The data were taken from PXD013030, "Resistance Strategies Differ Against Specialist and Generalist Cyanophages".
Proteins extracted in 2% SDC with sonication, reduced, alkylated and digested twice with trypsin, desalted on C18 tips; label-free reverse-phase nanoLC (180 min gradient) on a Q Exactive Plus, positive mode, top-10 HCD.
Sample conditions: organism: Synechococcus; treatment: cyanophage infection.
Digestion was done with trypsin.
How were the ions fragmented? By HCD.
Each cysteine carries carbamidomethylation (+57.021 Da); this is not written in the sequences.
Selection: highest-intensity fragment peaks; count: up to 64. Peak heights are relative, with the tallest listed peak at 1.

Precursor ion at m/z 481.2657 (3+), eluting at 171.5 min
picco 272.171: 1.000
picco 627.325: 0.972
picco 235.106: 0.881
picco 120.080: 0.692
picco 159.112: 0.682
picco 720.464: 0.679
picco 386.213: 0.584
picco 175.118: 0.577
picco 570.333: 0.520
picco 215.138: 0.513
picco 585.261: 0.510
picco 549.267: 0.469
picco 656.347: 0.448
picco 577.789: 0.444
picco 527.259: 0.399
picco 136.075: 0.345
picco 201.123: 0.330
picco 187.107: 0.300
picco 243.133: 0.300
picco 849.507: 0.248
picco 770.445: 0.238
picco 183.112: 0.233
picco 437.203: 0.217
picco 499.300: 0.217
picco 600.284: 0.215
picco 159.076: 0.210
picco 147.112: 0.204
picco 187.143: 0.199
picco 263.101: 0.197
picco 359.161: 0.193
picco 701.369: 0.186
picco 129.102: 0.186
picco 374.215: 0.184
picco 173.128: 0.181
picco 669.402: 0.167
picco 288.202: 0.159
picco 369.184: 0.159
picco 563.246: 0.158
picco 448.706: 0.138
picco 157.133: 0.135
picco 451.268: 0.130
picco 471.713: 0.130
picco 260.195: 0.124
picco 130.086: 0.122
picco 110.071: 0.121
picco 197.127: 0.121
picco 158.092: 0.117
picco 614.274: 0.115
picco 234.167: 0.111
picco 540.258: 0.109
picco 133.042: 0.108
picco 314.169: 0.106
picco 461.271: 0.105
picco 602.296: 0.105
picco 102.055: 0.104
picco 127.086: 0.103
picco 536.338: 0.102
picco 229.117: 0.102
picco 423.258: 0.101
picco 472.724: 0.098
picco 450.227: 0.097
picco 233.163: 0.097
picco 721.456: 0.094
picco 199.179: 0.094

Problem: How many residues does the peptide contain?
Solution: Peptide length = 13 residues.

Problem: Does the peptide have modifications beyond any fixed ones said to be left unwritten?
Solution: None to report.

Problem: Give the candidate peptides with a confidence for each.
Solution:
#1 EVACVLTVALPNR, 0.99

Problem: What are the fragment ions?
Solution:
y1	175.118
y3	386.213
y4	499.300
y5	570.333
y6	669.402
y7	770.445
b2	229.117
y1-17	158.092
y3-17	369.184
a1	102.055
a2	201.123
C(cam) immonium	133.042

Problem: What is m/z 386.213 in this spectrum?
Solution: Identity of m/z 386.213: y3 - the last 3 residues (PNR), charge 1+.